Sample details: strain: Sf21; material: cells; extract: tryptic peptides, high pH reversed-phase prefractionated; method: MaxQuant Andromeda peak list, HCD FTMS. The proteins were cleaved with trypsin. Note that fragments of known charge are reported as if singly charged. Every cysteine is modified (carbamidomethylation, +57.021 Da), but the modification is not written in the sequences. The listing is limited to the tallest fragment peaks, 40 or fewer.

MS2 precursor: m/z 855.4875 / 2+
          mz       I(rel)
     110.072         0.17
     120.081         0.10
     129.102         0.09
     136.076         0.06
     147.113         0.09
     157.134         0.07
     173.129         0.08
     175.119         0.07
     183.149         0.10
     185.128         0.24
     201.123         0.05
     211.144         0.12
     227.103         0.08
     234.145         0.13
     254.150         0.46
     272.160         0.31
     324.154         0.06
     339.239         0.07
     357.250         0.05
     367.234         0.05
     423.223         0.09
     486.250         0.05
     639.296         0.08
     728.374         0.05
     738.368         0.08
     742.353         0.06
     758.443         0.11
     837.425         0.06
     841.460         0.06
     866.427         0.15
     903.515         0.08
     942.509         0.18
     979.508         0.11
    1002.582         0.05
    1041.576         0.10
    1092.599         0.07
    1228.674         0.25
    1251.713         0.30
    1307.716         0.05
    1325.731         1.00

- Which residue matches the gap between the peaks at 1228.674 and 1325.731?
  They sit 97.057 apart, and that matches proline (P) (residue mass 97.053).

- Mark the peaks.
  y1 at 147.113, y2 at 234.145, y8 at 903.515, y9 at 1002.582, y11 at 1228.674, y12 at 1325.731, b2 at 185.128, b3 at 272.160, y1-18 at 129.102, y12-18 at 1307.716, b3-18 at 254.150, b4-18 at 367.234, a2 at 157.134, int SL-28 at 173.129, int LP-28 at 183.149, int SL at 201.123, int LP at 211.144, int PE at 227.103, int PPE at 324.154, int PPEV at 423.223, int PPEVSE at 639.296

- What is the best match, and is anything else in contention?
  IASLPPEVSEVQLLSK, secure

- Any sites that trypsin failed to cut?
  None present.

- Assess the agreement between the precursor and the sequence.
  Theoretical m/z = 855.4878, thus error = -0.4 ppm.

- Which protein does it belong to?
  SFRICE_003116 (SFRICE_003116, A0A2H1X1L8, Spodoptera frugiperda), residues 222 to 237 (not unique: other genes encoding it, 2).